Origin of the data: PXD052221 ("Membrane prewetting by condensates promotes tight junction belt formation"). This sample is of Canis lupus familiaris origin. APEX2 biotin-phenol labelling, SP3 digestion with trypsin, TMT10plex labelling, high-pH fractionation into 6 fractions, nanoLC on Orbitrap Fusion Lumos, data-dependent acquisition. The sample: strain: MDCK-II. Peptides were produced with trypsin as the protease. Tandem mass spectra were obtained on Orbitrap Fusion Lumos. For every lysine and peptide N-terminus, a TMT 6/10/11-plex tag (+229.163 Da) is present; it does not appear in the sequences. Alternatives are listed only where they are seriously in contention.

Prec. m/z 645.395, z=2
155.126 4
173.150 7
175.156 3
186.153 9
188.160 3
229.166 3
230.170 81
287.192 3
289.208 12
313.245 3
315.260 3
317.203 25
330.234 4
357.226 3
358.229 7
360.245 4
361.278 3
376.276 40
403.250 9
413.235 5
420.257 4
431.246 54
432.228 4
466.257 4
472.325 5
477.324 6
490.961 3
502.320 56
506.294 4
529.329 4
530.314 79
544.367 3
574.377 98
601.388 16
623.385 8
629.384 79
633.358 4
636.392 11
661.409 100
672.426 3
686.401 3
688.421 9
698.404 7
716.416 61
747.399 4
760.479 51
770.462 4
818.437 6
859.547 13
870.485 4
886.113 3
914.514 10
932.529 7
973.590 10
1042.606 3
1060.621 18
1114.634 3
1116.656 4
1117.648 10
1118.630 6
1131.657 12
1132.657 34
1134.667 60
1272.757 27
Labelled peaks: 376.276 -> y1, 477.324 -> y2, 574.377 -> y3, 661.409 -> y4, 760.479 -> y5, 859.547 -> y6, 973.590 -> y7, 317.203 -> b1, 431.246 -> b2, 530.314 -> b3, 629.384 -> b4, 716.416 -> b5, 914.514 -> b7, 413.235 -> b2-H2O, 698.404 -> b5-H2O, 289.208 -> a1, 403.250 -> a2, 502.320 -> a3, 601.388 -> a4, 688.421 -> a5, 636.392 -> p-H2O++, 230.170 -> whole tag
Plausible peptides:
1. SNVVSPTK | very strong, 99%
PTMs: only the fixed ones | Chemical formula: C51[13C]8H102N12[15N]2O17 | Share of listed intensity explained: 73% | Protein: La ribonucleoprotein 4 (LARP4, A0A8I3P1H3) | Position in protein: 648-655 | Protein's organism: Canis lupus | Observed mass: 1288.775 Da | Order not fixed by the main ion series: none